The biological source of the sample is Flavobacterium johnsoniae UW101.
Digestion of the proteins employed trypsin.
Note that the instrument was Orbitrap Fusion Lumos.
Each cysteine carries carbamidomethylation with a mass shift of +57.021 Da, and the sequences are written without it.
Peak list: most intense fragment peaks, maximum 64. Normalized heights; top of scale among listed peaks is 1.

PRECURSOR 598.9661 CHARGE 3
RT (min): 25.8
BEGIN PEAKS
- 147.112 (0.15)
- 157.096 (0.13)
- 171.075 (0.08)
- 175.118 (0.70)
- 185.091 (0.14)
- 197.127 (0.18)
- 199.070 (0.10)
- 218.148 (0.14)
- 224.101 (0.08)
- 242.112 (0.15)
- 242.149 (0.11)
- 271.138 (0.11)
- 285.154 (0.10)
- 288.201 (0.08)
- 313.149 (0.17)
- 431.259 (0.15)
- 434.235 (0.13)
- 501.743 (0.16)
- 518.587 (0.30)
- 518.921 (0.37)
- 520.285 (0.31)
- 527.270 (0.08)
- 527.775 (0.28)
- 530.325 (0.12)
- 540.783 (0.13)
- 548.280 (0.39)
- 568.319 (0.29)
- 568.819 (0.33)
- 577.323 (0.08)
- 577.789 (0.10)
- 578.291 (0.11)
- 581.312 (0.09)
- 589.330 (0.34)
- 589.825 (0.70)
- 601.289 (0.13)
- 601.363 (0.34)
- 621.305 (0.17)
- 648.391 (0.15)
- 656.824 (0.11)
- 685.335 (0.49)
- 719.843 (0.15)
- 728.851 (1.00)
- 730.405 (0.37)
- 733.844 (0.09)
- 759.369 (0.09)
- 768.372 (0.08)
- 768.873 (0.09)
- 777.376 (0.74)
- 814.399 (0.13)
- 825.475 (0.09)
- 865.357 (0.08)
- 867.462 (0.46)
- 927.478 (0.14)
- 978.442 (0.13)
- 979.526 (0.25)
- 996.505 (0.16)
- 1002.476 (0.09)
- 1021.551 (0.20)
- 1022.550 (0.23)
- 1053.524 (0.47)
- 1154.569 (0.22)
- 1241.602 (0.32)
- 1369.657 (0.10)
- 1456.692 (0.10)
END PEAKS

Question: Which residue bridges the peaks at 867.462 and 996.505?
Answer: The gap comes to 129.043. The residue that fits is glutamate (E), residue mass 129.043.

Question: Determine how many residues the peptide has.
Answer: Residue count: 18.

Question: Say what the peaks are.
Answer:
y1 175.118
y2 288.201
y3 431.259
y4 530.325
y5 601.363
y6 730.405
y7 867.462
y7 2+ 434.235
y8 996.505
y9 1053.524
y9 2+ 527.270
y10 1154.569
y10 2+ 577.789
y11 1241.602
y11 2+ 621.305
y12 2+ 656.824
y13 1369.657
y13 2+ 685.335
y14 1456.692
y14 2+ 728.851
y15 2+ 777.376
y15 3+ 518.587
b3 242.149
y14-H2O 2+ 719.843
y15-H2O 2+ 768.372
internal-PS-CO 157.096
internal-PS 185.091
internal-VP 197.127
internal-PSG-H2O 224.101
internal-PSG 242.112
internal-PSGA 313.149
y15 3+ isotope 518.921
y10 2+ isotope 578.291
y15-H2O 2+ isotope 768.873

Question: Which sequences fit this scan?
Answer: AAVPSGASTGEHEAVE(me)LR (fairly confident)